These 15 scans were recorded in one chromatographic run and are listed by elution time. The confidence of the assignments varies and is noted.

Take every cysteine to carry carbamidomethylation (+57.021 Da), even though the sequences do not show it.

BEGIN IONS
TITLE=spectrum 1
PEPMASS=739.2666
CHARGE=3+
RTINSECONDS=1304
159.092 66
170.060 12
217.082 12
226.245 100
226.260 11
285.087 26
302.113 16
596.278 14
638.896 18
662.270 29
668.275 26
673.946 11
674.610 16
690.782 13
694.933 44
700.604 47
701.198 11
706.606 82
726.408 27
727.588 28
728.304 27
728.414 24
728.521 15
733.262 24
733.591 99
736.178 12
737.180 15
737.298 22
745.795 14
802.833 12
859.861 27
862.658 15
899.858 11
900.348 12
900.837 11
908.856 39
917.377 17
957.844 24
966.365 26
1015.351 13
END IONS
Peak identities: y5 at 596.278 | y15^2 at 900.837 | y17^2 at 957.844 | y17^3 at 638.896 | y18^2 at 1015.351 | b2 at 302.113 | y13-H3PO4^2 at 737.298 | y17-H3PO4^2 at 908.856 | y18-H3PO4^2 at 966.365 | precursor-H3PO4^3 at 706.606 | precursor-H2O^3 at 733.262 | precursor-NH3^3 at 733.591 | immonium W at 159.092
First choice: WDGGNDSSRHS(ph)SSS(ph)SGNYR
Confidence: 10%
Not ruled out: WDGGNDSSRHSSS(ph)S(ph)SGNYR (prob. 10%); WDGGNDSSRHSS(ph)SS(ph)SGNYR (prob. 10%); WDGGNDSSRHSS(ph)S(ph)SSGNYR (prob. 5%); anything else (prob. 65%)

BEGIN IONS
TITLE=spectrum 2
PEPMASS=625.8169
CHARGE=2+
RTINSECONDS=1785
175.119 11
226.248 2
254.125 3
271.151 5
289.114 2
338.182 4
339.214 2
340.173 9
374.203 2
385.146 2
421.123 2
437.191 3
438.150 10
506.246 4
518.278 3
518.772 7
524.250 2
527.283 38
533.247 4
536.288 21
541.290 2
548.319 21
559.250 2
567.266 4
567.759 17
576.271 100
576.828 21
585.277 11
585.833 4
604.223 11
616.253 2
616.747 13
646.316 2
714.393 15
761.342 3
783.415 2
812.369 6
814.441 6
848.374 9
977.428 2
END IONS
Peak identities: y1 at 175.119 | y7 at 814.441 | y9^2 at 576.271 | b3 at 437.191 | y8-H2O at 977.428 | y9-H2O^2 at 567.266 | y9-NH3^2 at 567.759 | b3-H3PO4 at 339.214 | precursor-H3PO4^2 at 576.828
First choice: VRT(ph)PVENSLR
Confidence: 90%
Matched intensity: 43% | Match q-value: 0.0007

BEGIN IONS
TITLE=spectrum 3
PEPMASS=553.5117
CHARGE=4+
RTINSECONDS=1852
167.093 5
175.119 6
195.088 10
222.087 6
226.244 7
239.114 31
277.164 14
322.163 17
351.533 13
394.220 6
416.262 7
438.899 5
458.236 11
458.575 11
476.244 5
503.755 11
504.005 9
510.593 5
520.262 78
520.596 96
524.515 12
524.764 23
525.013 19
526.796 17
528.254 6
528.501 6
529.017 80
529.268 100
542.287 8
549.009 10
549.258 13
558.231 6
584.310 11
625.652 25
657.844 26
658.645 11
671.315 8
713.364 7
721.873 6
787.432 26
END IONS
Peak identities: y1 at 175.119 | y3 at 416.262 | y4^2 at 277.164 | y6 at 787.432 | y6^2 at 394.220 | y8^2 at 526.796 | y8^3 at 351.533 | y9^2 at 584.310 | y10^2 at 657.844 | y10^3 at 438.899 | y11^2 at 721.873 | y16^4 at 528.254 | b2 at 239.114 | y11-NH3^2 at 713.364 | b5-H3PO4 at 558.231 | b6-H3PO4 at 671.315 | precursor-H3PO4^4 at 529.017 | precursor-H2O^4 at 549.009 | precursor-NH3^4 at 549.258 | y16^4 13C at 528.501 | precursor-H3PO4^4 13C at 529.268
First choice: THS(ph)YSLQFDHKPHHQIR
Confidence: 55%
Not ruled out: THSYS(ph)LQFDHKPHHQIR (prob. 40%)

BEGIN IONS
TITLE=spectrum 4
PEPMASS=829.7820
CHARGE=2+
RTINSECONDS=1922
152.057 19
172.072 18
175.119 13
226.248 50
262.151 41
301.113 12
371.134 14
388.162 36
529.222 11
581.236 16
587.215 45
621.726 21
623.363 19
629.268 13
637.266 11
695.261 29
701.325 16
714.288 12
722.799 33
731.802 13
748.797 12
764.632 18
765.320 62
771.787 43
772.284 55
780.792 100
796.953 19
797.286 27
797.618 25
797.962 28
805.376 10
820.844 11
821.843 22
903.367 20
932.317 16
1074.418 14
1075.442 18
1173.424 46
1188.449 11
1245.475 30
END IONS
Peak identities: y1 at 175.119 | y2 at 262.151 | y5 at 581.236 | y7 at 765.320 | y8 at 932.317 | y11 at 1173.424 | y11^2 at 587.215 | b2 at 172.072 | y7-CH4SO at 701.325 | y11-H3PO4 at 1075.442 | y12-H3PO4^2 at 621.726 | y13-H3PO4^2 at 695.261 | b4-H3PO4 at 388.162 | b7-H3PO4 at 629.268 | precursor-H3PO4^2 at 780.792
First choice: GNFS(ph)PGSS(ph)PSGM(ox)DSR
Confidence: 99%
Matched intensity: 48% | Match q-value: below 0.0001

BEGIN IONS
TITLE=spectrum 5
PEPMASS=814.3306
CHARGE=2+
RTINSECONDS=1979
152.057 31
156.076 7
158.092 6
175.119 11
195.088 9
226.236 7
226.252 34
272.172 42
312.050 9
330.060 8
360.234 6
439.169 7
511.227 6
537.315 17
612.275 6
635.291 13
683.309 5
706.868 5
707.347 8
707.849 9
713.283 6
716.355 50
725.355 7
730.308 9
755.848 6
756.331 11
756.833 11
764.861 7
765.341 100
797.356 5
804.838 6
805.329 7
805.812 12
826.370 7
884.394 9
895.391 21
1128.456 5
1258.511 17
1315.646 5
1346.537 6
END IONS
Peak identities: y1 at 175.119 | y2 at 272.172 | y3 at 439.169 | y5 at 635.291 | b7 at 713.283 | b8 at 826.370 | y1-NH3 at 158.092 | y5-H3PO4 at 537.315 | b9-H3PO4 at 895.391 | b12-H3PO4 at 1258.511 | precursor-H3PO4^2 at 765.341 | precursor-H2O^2 at 805.329 | precursor-NH3^2 at 805.812
First choice: ASSNESHLS(ph)PVS(ph)PR
Confidence: 90%
Matched intensity: 48% | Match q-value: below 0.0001

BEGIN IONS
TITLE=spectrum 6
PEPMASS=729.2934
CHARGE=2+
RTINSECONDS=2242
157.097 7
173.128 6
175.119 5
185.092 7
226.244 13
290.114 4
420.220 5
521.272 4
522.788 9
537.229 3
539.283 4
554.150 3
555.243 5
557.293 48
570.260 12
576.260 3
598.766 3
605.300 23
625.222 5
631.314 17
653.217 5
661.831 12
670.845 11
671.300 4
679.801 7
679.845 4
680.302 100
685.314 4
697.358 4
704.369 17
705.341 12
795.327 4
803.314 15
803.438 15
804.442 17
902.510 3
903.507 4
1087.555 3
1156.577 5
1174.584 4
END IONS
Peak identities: y5 at 557.293 | y7 at 795.327 | y5-H2O at 539.283 | y7-H3PO4 at 697.358 | y10-H3PO4^2 at 570.260 | y11-H3PO4^2 at 598.766 | b3-H3PO4 at 290.114 | b7-H3PO4 at 803.314 | precursor-H3PO4^2 at 680.302 | PS-CO internal at 157.097 | PS internal at 185.092
First choice: YGS(ph)FKGT(ph)PPSEK
Confidence: 90%
Matched intensity: 48% | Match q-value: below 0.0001

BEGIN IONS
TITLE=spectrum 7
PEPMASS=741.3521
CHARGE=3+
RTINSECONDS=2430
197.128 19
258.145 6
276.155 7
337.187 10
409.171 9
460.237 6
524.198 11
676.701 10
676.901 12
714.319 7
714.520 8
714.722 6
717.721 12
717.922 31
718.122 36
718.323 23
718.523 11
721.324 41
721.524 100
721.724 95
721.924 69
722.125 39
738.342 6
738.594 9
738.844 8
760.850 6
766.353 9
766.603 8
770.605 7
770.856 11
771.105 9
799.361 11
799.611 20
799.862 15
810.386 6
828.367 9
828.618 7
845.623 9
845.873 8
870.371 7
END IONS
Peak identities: b15-H2O^2 at 828.367
First choice: KLHIS(ph)PNQSDEAEGSISTTK
Confidence: 25%
Not ruled out: KLHISPNQSDEAEGS(ph)ISTTK (prob. 15%); KLHISPNQSDEAEGSIS(ph)TTK (prob. 10%); anything else (prob. 50%)

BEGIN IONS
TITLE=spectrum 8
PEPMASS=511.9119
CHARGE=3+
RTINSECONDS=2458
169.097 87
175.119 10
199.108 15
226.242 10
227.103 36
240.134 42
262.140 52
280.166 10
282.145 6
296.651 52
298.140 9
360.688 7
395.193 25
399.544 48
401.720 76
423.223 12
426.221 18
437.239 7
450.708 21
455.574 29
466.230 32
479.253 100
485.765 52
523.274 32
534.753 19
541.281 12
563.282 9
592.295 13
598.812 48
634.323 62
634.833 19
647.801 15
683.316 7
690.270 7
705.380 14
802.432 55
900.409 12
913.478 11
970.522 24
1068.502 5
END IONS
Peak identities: y1 at 175.119 | y4 at 426.221 | y5 at 523.274 | y5^2 at 262.140 | y6 at 690.270 | y8 at 900.409 | y8^2 at 450.708 | y10 at 1068.502 | y10^2 at 534.753 | y12^2 at 647.801 | y13^2 at 683.316 | b2 at 169.097 | b3 at 240.134 | b5 at 466.230 | b6 at 563.282 | b7 at 634.323 | y6-H3PO4 at 592.295 | y6-H3PO4^2 at 296.651 | y7-H3PO4 at 705.380 | y8-H3PO4 at 802.432 | y8-H3PO4^2 at 401.720 | y9-H3PO4^2 at 437.239 | y10-H3PO4 at 970.522 | y10-H3PO4^2 at 485.765 | y12-H3PO4^2 at 598.812 | b10-H3PO4 at 913.478 | precursor-H3PO4^3 at 479.253 | PE-CO internal at 199.108 | PE internal at 227.103 | APE internal at 298.140 | PAPE internal at 395.193
First choice: APAPEPAPLS(ph)PGGHR
Confidence: 98%
Matched intensity: 86% | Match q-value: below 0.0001

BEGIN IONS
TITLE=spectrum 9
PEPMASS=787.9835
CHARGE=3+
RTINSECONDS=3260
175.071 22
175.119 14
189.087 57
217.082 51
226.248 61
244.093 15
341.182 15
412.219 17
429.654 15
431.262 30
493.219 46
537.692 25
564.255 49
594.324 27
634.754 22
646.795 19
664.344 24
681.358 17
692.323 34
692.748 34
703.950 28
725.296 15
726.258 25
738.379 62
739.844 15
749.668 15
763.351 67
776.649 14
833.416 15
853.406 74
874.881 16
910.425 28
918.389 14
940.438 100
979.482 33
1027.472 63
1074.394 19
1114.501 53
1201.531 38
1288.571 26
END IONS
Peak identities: y4 at 431.262 | y5 at 594.324 | y6 at 681.358 | y6^2 at 341.182 | y7 at 738.379 | y8 at 853.406 | y9 at 940.438 | y10 at 1027.472 | y11 at 1114.501 | y12 at 1201.531 | y13 at 1288.571 | b2 at 217.082 | a2 at 189.087 | SS internal at 175.071
First choice: SEPSS(ph)FSSNASSSSSDGSYGNLK
Confidence: 25%
Not ruled out: SEPSSFS(ph)SNASSSSSDGSYGNLK (prob. 25%); SEPS(ph)SFSSNASSSSSDGSYGNLK (prob. 25%); SEPSSFSS(ph)NASSSSSDGSYGNLK (prob. 20%)

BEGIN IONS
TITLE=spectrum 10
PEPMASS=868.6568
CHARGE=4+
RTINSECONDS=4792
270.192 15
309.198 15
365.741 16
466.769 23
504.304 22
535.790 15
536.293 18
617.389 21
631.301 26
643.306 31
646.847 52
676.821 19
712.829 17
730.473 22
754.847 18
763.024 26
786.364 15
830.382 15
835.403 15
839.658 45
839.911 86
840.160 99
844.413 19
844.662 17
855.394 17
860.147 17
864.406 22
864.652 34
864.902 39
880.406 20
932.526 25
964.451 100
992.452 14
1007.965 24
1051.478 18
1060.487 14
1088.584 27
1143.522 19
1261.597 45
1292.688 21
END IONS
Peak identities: y7 at 855.394 | y8 at 992.452 | y11 at 1261.597 | y11^2 at 631.301 | y12^2 at 712.829 | y13^2 at 786.364 | y15^2 at 880.406 | y17^2 at 964.451 | y17^3 at 643.306 | y18^2 at 1007.965 | y19^2 at 1051.478 | y21^2 at 1143.522 | b2 at 270.192 | b4 at 504.304 | b5 at 617.389 | b5^2 at 309.198 | b6 at 730.473 | b6^2 at 365.741 | b8 at 932.526 | b8^2 at 466.769 | b10-H3PO4 at 1088.584 | b12-H2O^2 at 676.821 | precursor-NH3^4 at 864.406 | precursor-NH3^4 13C at 864.652 | precursor-NH3^4 13C2 at 864.902
First choice: RLPHILSDSS(ph)PSSSPATSFYPTAHQNSTYSR
Confidence: 70%
Not ruled out: RLPHILSDS(ph)SPSSSPATSFYPTAHQNSTYSR (prob. 25%)

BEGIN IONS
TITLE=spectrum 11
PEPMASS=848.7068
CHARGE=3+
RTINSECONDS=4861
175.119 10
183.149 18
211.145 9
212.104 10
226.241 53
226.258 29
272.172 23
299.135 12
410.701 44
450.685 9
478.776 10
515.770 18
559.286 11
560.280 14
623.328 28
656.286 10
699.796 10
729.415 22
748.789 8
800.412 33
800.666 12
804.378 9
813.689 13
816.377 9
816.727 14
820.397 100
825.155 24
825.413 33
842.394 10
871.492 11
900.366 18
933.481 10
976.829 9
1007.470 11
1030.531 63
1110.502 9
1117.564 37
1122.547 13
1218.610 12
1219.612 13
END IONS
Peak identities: y1 at 175.119 | y2 at 272.172 | y5 at 560.280 | y7 at 820.397 | y7^2 at 410.701 | y8 at 933.481 | y9 at 1030.531 | y9^2 at 515.770 | y10 at 1117.564 | y10^2 at 559.286 | y11 at 1218.610 | b3-H2O at 212.104 | b4-H3PO4 at 299.135 | PL-CO internal at 183.149 | PL internal at 211.145 | y11 13C at 1219.612
First choice: SAAS(ph)PSGPNFDNTTSPLPYSNSPR
Confidence: 60%
Not ruled out: S(ph)AASPSGPNFDNTTSPLPYSNSPR (prob. 25%); anything else (prob. 15%)

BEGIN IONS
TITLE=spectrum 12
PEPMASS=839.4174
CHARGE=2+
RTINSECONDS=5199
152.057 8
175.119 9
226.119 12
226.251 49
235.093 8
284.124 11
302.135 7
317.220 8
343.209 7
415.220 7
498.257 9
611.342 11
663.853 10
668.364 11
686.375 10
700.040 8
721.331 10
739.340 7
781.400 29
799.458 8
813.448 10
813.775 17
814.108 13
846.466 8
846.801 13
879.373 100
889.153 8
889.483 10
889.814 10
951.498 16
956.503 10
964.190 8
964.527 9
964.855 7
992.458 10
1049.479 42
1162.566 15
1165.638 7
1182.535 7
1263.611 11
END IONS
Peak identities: y1 at 175.119 | y3 at 343.209 | y8 at 879.373 | y9 at 992.458 | y10 at 1049.479 | y11 at 1162.566 | y12 at 1263.611 | b3 at 302.135 | b4 at 415.220 | b7 at 686.375 | b8 at 799.458 | y8-H3PO4 at 781.400 | y10-H3PO4 at 951.498 | y12-H3PO4 at 1165.638 | b3-H2O at 284.124 | b5-H2O at 498.257 | b6-H2O at 611.342 | b7-H2O at 668.364
First choice: ATELTLGLPGSQS(ph)PAR
Confidence: 80%
Not ruled out: ATELTLGLPGS(ph)QSPAR (prob. 15%)

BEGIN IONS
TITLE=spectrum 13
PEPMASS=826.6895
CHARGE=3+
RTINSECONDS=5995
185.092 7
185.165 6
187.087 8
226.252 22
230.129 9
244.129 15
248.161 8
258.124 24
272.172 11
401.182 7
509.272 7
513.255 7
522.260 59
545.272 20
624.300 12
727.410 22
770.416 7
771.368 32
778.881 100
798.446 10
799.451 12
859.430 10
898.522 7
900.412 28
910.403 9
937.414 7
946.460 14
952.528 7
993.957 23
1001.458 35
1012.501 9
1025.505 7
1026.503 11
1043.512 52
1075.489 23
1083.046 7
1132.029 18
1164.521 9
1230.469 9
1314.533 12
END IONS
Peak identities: y2 at 248.161 | y4 at 509.272 | y5 at 624.300 | y6 at 771.368 | y7 at 900.412 | y8 at 1001.458 | y9 at 1164.521 | b2 at 258.124 | b11 at 1314.533 | a2 at 230.129
First choice: AWYQTM(ox)ISDSDYTEFDNFTK
Confidence: 90%
Matched intensity: 25% | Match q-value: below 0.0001

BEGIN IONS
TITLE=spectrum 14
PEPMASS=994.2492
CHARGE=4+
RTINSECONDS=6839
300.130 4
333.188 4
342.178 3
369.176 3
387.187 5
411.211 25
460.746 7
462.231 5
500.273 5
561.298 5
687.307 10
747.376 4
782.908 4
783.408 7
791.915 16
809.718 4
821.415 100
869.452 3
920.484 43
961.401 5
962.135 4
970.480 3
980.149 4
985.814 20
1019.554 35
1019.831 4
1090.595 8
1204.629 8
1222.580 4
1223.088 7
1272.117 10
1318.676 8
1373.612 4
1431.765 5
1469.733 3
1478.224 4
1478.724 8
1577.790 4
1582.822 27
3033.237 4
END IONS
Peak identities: y3 at 333.188 | y4 at 462.231 | y5 at 561.298 | y7 at 821.415 | y7^2 at 411.211 | y8 at 920.484 | y8^2 at 460.746 | y9 at 1019.554 | y10 at 1090.595 | y11 at 1204.629 | y12 at 1318.676 | y13 at 1431.765 | b4 at 387.187 | b5 at 500.273 | b15 at 1582.822 | b15^2 at 791.915 | b24^2 at 1222.580 | b25^2 at 1272.117 | b29^2 at 1478.224 | b4-H2O at 369.176 | b15-H2O^2 at 782.908 | b15-NH3^2 at 783.408 | NNA internal at 300.130 | LNN internal at 342.178 | b24^2 13C at 1223.088 | b29^2 13C at 1478.724
First choice: LGSEILNGVLYHSAQPGPSSS(ph)PTAVLNNAVVPYVETGR
Confidence: 60%
Not ruled out: LGSEILNGVLYHSAQPGPSS(ph)SPTAVLNNAVVPYVETGR (prob. 15%); LGSEILNGVLYHSAQPGPS(ph)SSPTAVLNNAVVPYVETGR (prob. 15%); anything else (prob. 10%)

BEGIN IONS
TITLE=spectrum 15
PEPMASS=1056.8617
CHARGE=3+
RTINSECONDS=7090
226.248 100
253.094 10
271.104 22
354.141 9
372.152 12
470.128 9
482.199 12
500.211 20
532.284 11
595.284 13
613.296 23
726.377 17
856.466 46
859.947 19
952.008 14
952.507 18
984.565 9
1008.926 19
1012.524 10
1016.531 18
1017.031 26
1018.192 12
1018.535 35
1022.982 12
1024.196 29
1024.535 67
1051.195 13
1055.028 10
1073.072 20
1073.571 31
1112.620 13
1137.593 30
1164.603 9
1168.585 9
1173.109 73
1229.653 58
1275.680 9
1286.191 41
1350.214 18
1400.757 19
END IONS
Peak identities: y5 at 532.284 | y8 at 856.466 | y9 at 984.565 | y10 at 1112.620 | y11 at 1275.680 | y15^2 at 859.947 | y17^2 at 952.008 | y18^2 at 1016.531 | y19^2 at 1073.072 | y20^2 at 1137.593 | y21^2 at 1173.109 | y22^2 at 1229.653 | y23^2 at 1286.191 | y24^2 at 1350.214 | y25^2 at 1400.757 | b4 at 470.128 | y21-NH3^2 at 1164.603 | b3-H3PO4 at 271.104 | b4-H3PO4 at 372.152 | b5-H3PO4 at 500.211 | b6-H3PO4 at 613.296 | b7-H3PO4 at 726.377 | b11-H3PO4 at 1168.585 | precursor-H3PO4^3 at 1024.196 | precursor-NH3^3 at 1051.195 | y17^2 13C at 952.507 | y18^2 13C at 1017.031 | precursor-H3PO4^3 13C at 1024.535 | y19^2 13C at 1073.571
First choice: SS(ph)NTQLLAELEALSENLYQKPQVSVGNR
Confidence: 55%
Not ruled out: S(ph)SNTQLLAELEALSENLYQKPQVSVGNR (prob. 40%)

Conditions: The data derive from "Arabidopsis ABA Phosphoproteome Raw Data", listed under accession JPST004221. Species sampled: Arabidopsis thaliana. The enzyme used for digestion was trypsin. Recorded with HCD fragmentation (instrument: Q Exactive).